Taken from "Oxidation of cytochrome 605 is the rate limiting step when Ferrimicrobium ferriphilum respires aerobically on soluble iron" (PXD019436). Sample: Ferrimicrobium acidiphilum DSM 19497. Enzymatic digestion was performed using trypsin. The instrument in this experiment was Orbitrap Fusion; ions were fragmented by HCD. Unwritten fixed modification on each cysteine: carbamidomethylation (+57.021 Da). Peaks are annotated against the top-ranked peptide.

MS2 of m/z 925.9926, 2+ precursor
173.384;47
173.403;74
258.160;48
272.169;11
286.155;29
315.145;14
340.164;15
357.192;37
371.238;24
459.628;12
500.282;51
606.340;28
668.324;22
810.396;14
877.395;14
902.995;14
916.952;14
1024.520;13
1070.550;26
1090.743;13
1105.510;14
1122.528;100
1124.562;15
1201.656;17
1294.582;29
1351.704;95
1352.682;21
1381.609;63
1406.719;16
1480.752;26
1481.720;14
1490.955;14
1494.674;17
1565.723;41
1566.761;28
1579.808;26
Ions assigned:
| m/z | ion |
|---|---|
| 272.169 | y2 |
| 315.145 | b2 |
| 371.238 | y3 |
| 500.282 | y4 |
| 606.340 | y10^2 |
| 1024.520 | b8 |
| 1351.704 | b11 |
| 1406.719 | y12-NH3 |
| 1480.752 | b12 |
| 1579.808 | b13 |
Candidate peptides: {"WQLPDRVEVIDEVPR": 0.90}
Mods: none | Molecular formula: C83H131N23O25 | Bond coverage: 6 of 14 | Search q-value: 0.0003 | Source protein: Long-chain-fatty-acid--CoA ligase (FEAC_00250, A0A0D8FY06) | Location: 496-510 | Observed mass: 1849.971 Da